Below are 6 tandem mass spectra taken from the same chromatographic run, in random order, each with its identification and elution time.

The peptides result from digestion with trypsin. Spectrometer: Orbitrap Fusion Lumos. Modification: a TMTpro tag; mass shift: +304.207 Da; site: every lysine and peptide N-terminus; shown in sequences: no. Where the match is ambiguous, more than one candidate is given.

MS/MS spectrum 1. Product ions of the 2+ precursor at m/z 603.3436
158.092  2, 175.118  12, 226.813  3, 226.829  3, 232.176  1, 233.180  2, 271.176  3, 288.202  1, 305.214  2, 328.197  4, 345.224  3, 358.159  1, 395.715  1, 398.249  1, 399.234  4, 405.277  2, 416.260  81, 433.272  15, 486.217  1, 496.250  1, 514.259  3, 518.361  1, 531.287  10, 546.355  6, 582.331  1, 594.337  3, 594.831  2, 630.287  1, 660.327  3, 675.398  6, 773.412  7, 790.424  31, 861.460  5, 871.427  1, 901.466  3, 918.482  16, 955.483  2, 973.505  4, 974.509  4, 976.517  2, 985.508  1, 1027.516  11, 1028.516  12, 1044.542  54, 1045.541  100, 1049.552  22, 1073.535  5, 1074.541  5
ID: QIEDAGLR (confidence 99%)
Peak identities: 416.26 = y4 | 790.42 = b4 | 918.48 = b6 | 433.27 = b1 | 175.12 = y1 | 531.29 = y5 | 773.41 = y7 | 675.40 = b3 | 546.36 = b2 | 861.46 = b5 | 328.20 = y3-NH3 | 399.23 = y4-NH3 | 345.22 = y3 | 514.26 = y5-NH3 | 660.33 = y6 | 594.34 = precursor-H2O++ | 271.18 = y2-NH3 | 305.21 = tag ion | 158.09 = y1-NH3 | 594.83 = precursor-NH3++ | 405.28 = a1 | 288.20 = y2 | 518.36 = a2 | 358.16 = IED internal | 398.25 = y4-H2O
RT (min): 45.8

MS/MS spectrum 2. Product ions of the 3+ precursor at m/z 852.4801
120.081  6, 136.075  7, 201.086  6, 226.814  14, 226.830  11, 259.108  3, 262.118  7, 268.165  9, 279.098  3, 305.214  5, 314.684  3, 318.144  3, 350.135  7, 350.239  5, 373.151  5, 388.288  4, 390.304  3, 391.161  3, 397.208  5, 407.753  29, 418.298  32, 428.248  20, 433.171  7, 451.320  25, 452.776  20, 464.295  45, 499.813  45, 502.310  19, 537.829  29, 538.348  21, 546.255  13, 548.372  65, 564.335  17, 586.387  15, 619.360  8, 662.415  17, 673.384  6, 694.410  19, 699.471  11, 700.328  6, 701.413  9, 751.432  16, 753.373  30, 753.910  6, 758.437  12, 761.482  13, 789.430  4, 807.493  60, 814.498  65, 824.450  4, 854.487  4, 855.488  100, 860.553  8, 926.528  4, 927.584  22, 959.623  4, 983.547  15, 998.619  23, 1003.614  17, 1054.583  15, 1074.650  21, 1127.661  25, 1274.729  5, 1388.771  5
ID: LPALDLAEFNIAGAPGYSK (confidence 99%)
Peak identities: 855.49 = y5 | 814.50 = b5 | 418.30 = b1 | 1127.66 = b8 | 451.32 = y1 | 998.62 = b7 | 927.58 = b6 | 538.35 = y2 | 428.25 = y5++ | 586.39 = b3 | 983.55 = y7 | 1054.58 = y8 | 758.44 = y4 | 699.47 = b4 | 701.41 = y3 | 136.08 = Y immonium | 262.12 = FN internal | 120.08 = F immonium | 201.09 = AE internal | 1274.73 = b9 | 397.21 = PALD internal | 1388.77 = b10 | 305.21 = tag ion | 373.15 = EFN-H2O internal | 926.53 = y6 | 318.14 = PGY internal | 390.30 = a1 | 391.16 = EFN internal
Further peaks fit a co-eluting peptide: FLELPVAYDATAVVVNPK, charge 3, m/z 852.16; its peaks: 548.37 = y2 | 662.42 = y3 | 694.41 = b3 | 761.48 = y4 | 807.49 = b4 | 860.55 = y5 | 959.62 = y6 | 1003.61 = b6 | 1074.65 = b7
RT (min): 90.7

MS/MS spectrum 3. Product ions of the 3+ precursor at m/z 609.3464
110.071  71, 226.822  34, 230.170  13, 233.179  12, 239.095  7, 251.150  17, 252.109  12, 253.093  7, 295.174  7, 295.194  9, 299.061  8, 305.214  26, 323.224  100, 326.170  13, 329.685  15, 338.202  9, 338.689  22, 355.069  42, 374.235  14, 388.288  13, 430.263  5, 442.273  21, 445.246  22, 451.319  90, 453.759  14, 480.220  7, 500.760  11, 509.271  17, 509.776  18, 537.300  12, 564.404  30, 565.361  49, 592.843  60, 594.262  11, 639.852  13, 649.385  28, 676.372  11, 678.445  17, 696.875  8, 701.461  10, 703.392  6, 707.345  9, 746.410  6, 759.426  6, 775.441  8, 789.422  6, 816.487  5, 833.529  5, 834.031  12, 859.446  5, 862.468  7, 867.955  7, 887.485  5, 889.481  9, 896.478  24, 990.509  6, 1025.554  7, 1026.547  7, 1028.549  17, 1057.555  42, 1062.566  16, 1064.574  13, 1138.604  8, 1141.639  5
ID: HFSVNQMINK (confidence 99%)
Peak identities: 451.32 = y1 | 110.07 = H immonium | 565.36 = y2 | 305.21 = tag ion | 445.25 = b5++ | 338.69 = b3++ | 442.27 = b1 | 509.78 = b6++ isotope | 509.27 = b6++ | 678.45 = y3 | 329.69 = b3-H2O++ | 676.37 = b3 | 500.76 = b6-NH3++ | 889.48 = b5 | 775.44 = b4 | 295.17 = b2++
RT (min): 61.8

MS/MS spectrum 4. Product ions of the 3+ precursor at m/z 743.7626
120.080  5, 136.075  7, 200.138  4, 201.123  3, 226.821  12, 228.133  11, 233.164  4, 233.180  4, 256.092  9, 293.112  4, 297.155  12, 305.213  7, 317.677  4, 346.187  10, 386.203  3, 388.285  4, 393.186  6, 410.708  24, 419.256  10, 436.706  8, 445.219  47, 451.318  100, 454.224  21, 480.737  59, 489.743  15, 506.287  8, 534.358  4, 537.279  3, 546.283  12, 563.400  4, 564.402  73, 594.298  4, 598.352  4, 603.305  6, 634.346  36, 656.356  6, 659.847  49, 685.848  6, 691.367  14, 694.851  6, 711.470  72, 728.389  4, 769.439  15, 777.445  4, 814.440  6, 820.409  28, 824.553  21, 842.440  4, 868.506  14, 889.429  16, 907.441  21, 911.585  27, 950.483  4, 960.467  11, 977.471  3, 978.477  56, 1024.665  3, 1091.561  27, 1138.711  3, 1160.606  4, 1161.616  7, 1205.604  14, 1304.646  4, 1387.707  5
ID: NSQGESALNLSLFLK (confidence 99%)
Peak identities: 451.32 = y1 | 564.40 = y2 | 711.47 = y3 | 978.48 = b7 | 634.35 = b3 | 820.41 = b5 | 1091.56 = b8 | 911.59 = y5 | 824.55 = y4 | 907.44 = b6 | 889.43 = b6-H2O | 1205.60 = b9 | 691.37 = b4 | 228.13 = LN internal | 960.47 = b7-H2O | 419.26 = b1 | 506.29 = b2 | 305.21 = tag ion | 120.08 = F immonium | 1387.71 = b11-H2O | 950.48 = a7 | 200.14 = LN-CO internal | 386.20 = SALN internal | 1138.71 = y7 | 1024.67 = y6 | 201.12 = LS internal
RT (min): 87.9

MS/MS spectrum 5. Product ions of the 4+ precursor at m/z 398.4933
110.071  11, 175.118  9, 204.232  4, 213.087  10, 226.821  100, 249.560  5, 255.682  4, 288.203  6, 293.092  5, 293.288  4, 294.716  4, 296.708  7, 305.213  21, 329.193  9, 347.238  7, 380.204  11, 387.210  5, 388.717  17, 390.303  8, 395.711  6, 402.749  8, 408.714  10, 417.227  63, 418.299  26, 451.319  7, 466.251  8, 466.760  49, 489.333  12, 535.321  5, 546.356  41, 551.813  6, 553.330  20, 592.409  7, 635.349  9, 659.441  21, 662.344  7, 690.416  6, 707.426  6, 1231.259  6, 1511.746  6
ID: LAGLVGPGRHPGR (confidence 99%)
Peak identities: 417.23 = y8++ | 466.76 = y9++ | 546.36 = b3 | 418.30 = b1 | 305.21 = tag ion | 659.44 = b4 | 388.72 = y7++ | 489.33 = b2 | 110.07 = H immonium | 380.20 = y7-NH3++ | 408.71 = y8-NH3++ | 175.12 = y1 | 329.19 = y3 | 390.30 = a1 | 466.25 = y4 | 662.34 = y6-NH3 | 551.81 = y11++
RT (min): 49.9

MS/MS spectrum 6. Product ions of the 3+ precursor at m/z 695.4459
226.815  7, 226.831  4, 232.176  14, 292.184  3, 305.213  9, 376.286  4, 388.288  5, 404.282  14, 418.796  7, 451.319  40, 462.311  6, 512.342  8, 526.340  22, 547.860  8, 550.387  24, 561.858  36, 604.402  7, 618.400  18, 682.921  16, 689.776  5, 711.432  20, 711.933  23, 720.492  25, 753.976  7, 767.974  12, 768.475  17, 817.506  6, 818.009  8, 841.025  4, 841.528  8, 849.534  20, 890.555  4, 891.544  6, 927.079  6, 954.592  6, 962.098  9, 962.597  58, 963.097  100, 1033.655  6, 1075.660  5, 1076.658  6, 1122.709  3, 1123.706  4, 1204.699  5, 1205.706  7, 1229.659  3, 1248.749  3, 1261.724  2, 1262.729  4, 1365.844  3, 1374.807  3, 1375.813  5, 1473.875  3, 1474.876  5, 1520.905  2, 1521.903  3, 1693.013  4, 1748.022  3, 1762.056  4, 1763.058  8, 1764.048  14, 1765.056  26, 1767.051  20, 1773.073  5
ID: VKSQAIEGLVK (confidence 99%)
Peak identities: 451.32 = y1 | 561.86 = b5++ | 720.49 = y4 | 550.39 = y2 | 711.93 = b8++ isotope | 526.34 = b4++ | 711.43 = b8++ | 849.53 = y5 | 618.40 = b6++ | 768.48 = b9++ isotope | 682.92 = b7++ | 404.28 = b1 | 767.97 = b9++ | 305.21 = tag ion | 818.01 = b10++ isotope | 841.53 = y10++ isotope | 418.80 = b2++ | 817.51 = b10++ | 1033.66 = y7 | 462.31 = b3++ | 689.78 = precursor-NH3+++ | 841.03 = y10++ | 376.29 = a1 | 1123.71 = b5 isotope | 1248.75 = y9 | 1122.71 = b5
RT (min): 66.4